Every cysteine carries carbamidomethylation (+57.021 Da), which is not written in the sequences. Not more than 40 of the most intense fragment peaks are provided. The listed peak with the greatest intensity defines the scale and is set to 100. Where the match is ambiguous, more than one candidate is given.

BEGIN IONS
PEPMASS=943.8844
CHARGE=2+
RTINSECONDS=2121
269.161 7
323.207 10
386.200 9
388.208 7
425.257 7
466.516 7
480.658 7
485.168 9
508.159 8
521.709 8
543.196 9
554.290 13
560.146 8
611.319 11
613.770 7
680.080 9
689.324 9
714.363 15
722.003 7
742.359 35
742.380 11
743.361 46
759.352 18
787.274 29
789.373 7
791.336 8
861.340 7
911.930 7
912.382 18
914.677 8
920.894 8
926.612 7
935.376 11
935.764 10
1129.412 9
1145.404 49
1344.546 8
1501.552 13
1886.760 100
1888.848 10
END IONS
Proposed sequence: KDAAPAGMPGGM(ox)GGMGGM(ox)DF - 70%; or KDAAPAGMPGGM(ox)GGM(ox)GGMDF - 20%
Neutral mass: 1885.754 Da
Identified fragments, taking the likeliest candidate: 1886.76: p | 1145.40: y12 | 742.36: b8 | 787.27: y8 | 714.36: a8 | 554.29: b6 | 1501.55: y16 | 611.32: b7 | 935.38: p-NH3²⁺ | 485.17: y4 | 386.20: b4 | 861.34: b19²⁺

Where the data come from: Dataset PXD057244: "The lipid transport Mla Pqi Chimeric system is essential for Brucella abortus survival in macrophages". Sample species: Brucella abortus. Sample conditions: material: cell lysate; extract: Strep-tag affinity pull-down of MpcA (MagStrep XT beads). enzyme=trypsin. What were the spectra measured on? timsTOF Pro.